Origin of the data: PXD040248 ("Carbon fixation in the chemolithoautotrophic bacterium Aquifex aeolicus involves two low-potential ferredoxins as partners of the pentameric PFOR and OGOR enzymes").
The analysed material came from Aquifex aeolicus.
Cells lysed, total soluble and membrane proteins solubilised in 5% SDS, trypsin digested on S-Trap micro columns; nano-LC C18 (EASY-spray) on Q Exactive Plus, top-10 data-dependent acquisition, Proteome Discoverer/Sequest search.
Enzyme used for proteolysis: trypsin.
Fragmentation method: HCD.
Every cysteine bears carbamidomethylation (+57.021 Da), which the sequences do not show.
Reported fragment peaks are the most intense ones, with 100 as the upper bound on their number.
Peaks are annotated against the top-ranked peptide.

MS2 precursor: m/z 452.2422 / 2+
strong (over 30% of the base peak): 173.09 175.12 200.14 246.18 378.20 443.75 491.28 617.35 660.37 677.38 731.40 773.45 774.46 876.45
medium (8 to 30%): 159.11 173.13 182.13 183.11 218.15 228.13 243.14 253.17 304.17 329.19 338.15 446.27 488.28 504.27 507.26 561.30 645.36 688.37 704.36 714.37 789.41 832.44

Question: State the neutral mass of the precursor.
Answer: Neutral mass: 902.470 Da; formula: (m/z − 1.00728) × 2.

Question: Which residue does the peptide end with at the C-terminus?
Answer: Residue: lysine (K).

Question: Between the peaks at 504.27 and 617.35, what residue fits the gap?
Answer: That is a gap of 113.08, so it matches leucine or isoleucine (L/I) (residue mass 113.08).

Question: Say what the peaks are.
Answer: y2 (246.18), y4 (504.27), y5 (617.35), y6 (731.40), y7 (832.44), b2 (173.09), y6-17 (714.37)

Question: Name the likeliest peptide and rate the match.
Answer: ATNLEEVK
Est. probability: 99%

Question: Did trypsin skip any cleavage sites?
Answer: It has none.

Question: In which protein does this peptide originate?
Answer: Glycine cleavage system H protein 1 (gcvH1, O67151), residues 108 to 115.

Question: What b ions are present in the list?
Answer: b2.

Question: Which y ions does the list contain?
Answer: y2, y4, y5, y6 and y7.